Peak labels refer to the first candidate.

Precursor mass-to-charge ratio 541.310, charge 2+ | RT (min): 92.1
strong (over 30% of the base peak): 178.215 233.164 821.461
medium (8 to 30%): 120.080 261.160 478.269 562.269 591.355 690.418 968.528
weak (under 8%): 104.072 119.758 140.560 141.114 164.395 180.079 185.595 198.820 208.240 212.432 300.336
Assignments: none
Proposed peptides: unassigned
Neutral mass: 1080.605 Da

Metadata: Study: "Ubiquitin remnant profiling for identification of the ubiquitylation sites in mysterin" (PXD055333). The sample is from Homo sapiens. Conditions of this sample: strain: HEK293T; material: cells; extract: K-ε-GG ubiquitin remnant peptide enrichment. enzyme=trypsin. Peptides were fragmented with HCD and the spectra were recorded on Orbitrap Fusion Lumos.